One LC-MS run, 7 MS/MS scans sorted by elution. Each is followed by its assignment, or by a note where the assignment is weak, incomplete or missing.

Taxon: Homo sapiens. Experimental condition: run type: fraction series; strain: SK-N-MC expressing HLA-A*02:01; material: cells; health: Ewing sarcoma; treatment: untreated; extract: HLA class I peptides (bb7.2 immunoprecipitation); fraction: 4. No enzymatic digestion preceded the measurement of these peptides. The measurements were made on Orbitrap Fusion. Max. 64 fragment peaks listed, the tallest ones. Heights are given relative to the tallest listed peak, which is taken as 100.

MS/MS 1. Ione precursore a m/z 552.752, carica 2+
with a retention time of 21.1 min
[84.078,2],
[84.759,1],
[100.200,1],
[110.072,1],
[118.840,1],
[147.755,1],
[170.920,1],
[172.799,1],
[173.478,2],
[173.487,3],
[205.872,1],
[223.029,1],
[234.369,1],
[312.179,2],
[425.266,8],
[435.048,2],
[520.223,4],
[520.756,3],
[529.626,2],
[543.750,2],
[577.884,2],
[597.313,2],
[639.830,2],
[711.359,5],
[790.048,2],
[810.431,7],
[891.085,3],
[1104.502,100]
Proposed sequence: unidentified

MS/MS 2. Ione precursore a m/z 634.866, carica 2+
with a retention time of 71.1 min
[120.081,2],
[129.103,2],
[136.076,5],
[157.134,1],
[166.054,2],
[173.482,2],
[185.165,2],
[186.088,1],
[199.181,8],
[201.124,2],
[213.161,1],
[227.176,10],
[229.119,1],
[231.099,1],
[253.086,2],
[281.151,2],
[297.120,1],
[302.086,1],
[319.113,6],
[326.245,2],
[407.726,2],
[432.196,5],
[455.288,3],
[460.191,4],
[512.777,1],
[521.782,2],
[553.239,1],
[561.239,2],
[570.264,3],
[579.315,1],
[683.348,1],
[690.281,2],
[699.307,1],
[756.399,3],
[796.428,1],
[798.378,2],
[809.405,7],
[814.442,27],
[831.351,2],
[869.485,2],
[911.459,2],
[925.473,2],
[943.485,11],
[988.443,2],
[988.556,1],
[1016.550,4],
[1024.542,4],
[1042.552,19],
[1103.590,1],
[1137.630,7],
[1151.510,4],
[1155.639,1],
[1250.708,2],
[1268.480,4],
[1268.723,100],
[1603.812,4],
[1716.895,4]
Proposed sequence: LLVEPSRNDLL 0.95
Identified fragments: 814.442 = y7, 407.726 = y7++, 943.485 = y8, 1042.552 = y9, 521.782 = y9++, 1155.639 = y10, 227.176 = b2, 326.245 = b3, 455.288 = b4, 1024.542 = b9, 512.777 = b9++, 1137.630 = b10, 796.428 = y7-H2O, 925.473 = y8-H2O, 199.181 = a2, 1268.723 = precursor, 570.264 = PSRND internal, 683.348 = PSRNDL internal

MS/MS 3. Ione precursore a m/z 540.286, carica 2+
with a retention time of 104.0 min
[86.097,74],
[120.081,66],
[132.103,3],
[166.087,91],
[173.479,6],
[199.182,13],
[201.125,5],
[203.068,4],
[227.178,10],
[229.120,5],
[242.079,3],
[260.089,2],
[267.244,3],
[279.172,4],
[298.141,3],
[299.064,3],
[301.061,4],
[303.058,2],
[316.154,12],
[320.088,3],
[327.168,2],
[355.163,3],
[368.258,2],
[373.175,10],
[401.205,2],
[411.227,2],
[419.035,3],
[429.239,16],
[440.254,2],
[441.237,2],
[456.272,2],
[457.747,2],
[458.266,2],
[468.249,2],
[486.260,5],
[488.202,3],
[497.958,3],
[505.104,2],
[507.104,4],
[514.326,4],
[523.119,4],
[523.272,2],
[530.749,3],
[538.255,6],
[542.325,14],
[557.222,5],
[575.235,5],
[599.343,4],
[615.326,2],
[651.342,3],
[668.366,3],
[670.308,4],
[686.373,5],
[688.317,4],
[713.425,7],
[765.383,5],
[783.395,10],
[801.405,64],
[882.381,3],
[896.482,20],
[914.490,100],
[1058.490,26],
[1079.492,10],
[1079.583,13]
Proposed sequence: LLSDLGSDIF 0.98
Identified fragments: 166.087 = y1, 279.172 = y2, 538.255 = y5, 651.342 = y6, 227.178 = b2, 429.239 = b4, 542.325 = b5, 599.343 = b6, 686.373 = b7, 801.405 = b8, 914.490 = b9, 411.227 = b4-H2O, 668.366 = b7-H2O, 783.395 = b8-H2O, 896.482 = b9-H2O, 199.182 = a2, 514.326 = a5, 201.125 = LS internal, 203.068 = SD internal, 229.120 = DL internal, 242.079 = GSD-H2O internal, 260.089 = GSD internal, 298.141 = LSD-H2O internal, 316.154 = LSD internal, 373.175 = SDLG internal, 86.097 = imm(L/I), 120.081 = imm(F)

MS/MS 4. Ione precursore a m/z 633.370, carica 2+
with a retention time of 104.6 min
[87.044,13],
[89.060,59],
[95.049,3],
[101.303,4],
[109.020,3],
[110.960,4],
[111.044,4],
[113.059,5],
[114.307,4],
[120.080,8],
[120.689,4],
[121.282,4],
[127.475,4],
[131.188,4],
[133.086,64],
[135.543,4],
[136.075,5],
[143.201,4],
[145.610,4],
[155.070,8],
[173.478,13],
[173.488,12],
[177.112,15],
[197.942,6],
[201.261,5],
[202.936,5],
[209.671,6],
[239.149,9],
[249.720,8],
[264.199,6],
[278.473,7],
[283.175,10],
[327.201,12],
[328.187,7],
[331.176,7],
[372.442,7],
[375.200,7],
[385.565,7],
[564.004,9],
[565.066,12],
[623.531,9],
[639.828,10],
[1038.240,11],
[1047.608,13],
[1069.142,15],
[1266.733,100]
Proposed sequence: none found

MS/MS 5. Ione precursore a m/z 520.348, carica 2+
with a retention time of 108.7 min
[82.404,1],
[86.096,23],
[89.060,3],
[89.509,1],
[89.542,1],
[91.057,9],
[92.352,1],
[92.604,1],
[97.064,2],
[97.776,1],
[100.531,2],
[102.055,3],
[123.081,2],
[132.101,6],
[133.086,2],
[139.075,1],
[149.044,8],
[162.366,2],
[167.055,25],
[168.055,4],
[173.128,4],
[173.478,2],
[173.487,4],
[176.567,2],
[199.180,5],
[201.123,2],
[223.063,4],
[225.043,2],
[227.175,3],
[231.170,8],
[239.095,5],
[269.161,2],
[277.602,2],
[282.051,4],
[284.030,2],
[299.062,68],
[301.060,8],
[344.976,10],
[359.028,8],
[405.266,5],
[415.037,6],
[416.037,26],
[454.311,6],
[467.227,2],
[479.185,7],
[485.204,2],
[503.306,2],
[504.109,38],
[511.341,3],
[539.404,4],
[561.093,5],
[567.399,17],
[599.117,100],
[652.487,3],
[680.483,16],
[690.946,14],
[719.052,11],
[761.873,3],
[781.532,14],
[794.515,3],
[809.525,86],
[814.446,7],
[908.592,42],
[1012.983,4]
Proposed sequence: ILRAILEVL 0.65 / RLIALLEVL 0.25
Different peptides fit this precursor.
Identified fragments (top candidate): 132.101 = y1, 231.170 = y2, 227.175 = b2, 454.311 = b4, 567.399 = b5, 680.483 = b6, 809.525 = b7, 405.266 = b7++, 908.592 = b8, 199.180 = a2, 539.404 = a5, 652.487 = a6, 781.532 = a7, 511.341 = precursor-H2O++, 86.096 = imm(L/I), 102.055 = imm(E)

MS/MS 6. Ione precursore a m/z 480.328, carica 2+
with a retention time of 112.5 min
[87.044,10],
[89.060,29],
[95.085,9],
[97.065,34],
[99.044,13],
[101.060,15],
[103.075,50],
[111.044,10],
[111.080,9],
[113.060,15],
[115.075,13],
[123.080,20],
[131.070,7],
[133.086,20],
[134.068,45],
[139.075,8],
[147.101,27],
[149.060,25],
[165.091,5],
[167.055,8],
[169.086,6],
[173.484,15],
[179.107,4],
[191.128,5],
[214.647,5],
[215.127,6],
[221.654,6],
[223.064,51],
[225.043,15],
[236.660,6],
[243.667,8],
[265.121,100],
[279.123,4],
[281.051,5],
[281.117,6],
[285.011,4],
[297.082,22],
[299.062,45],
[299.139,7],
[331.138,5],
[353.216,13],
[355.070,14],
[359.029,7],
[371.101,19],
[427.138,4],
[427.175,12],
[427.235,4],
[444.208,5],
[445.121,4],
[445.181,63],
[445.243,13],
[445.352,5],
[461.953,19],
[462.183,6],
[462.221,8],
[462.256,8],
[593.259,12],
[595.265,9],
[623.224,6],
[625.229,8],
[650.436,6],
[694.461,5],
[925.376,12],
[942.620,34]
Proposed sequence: no peptide assigned

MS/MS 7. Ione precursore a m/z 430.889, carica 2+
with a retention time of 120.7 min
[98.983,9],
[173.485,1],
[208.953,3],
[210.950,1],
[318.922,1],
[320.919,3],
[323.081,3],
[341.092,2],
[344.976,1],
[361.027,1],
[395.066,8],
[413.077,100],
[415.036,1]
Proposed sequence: no peptide assigned